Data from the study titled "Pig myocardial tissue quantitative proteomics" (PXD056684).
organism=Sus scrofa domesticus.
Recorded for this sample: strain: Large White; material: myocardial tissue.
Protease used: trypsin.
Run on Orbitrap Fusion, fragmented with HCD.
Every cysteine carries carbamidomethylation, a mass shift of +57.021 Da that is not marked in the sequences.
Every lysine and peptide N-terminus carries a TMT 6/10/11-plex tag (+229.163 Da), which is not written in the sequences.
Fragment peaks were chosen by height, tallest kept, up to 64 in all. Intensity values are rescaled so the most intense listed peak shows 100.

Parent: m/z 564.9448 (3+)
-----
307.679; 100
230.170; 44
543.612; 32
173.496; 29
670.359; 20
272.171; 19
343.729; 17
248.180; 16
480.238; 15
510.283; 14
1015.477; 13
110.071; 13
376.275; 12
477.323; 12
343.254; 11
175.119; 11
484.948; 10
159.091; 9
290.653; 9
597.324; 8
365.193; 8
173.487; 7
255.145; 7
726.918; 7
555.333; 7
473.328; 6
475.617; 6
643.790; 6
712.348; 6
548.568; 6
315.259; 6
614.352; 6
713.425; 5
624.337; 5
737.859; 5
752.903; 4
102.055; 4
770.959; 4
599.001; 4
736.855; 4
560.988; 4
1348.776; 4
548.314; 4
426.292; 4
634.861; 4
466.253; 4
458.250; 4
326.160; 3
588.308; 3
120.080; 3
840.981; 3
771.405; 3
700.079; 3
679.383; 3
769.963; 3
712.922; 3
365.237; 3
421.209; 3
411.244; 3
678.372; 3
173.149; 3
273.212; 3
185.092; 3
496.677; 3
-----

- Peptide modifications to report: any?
  Yes. The peptide carries the following: oxidation on M2.

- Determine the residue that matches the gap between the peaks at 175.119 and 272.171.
  Difference 97.052, in line with proline (P) (residue mass 97.053).

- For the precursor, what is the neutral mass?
  Applying (m/z − 1.00728) × 3 yields 1691.813 Da.

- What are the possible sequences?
  LM[Oxidation]EDTEDWRPR
Estimated probability: 0.99

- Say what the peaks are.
  102.055 Imm-E, 159.091 Imm-W, 175.119 y1, 230.170 tag ion, 255.145 y2-NH3, 272.171 y2, 307.679 y4^2+, 315.259 a1, 343.254 b1, 365.193 y5^2+, 411.244 y3-NH3, 426.292 b2-CH4SO, 480.238 y7^2+, 543.612 p-CH4SO^3+, 555.333 b3-CH4SO, 597.324 y4-NH3, 614.352 y4, 670.359 b4-CH4SO, 712.348 y5-NH3, 771.405 b5-CH4SO, 1015.477 b7-CH4SO

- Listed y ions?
  y1, y2, y4, y5 and y7.

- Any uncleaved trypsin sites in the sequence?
  Zero.

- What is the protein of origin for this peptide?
  PDZ and LIM domain 5 (PDLIM5, A0A8D1KNL1), residues 166 to 176 (other genes whose proteins hold it: 3).

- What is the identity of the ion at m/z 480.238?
  m/z 480.238 represents y7^2+, namely the last 7 residues (TEDWRPR), charge 2+.